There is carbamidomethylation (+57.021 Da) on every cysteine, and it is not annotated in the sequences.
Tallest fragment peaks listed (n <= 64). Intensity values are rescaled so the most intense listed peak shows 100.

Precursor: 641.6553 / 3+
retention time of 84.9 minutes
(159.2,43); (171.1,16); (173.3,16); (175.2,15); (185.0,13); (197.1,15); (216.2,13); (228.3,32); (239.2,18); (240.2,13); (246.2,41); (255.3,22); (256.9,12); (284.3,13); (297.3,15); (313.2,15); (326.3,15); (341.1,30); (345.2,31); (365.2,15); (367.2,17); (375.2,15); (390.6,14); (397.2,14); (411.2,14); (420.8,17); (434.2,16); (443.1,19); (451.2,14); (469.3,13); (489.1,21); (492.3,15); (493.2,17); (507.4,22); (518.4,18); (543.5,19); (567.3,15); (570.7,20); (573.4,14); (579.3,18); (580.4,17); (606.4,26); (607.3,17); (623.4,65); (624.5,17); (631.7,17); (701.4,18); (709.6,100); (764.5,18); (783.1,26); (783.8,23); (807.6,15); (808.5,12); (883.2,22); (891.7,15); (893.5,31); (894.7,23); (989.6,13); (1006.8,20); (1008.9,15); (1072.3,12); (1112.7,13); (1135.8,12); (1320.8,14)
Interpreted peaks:
  175.2 y1 +R
  518.4 y4 +TLE
  764.5 y6 +DM
  893.5 y7 +E
  1320.8 y11
  709.6 y12²⁺ +P
  783.1 y13²⁺ +F
  883.2 y15²⁺ +SL
  159.2 b2 +SA
  246.2 b3 +S
  989.6 y8-NH3
  623.4 y10-H2O²⁺
  228.3 b3-H2O
First choice: SASLFPGEKLEDMTLER
Confidence: very strong
Mods: none
Calculated monoisotopic mass: 1921.9455 Da
Explained intensity: 34%
Backbone bonds with an ion: 9 of 16
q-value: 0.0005
Protein's organism: Deinococcus radiodurans

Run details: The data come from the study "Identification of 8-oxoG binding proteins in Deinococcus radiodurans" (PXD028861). Species: Deinococcus radiodurans R1 = ATCC 13939 = DSM 20539. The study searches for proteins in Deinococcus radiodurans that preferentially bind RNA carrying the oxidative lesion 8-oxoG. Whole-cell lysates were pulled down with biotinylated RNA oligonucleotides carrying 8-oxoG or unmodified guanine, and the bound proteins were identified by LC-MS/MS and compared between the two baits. Digestion was done with trypsin. MS/MS fragmentation: HCD. Fragment masses are of low resolution, good to about 0.5 m/z.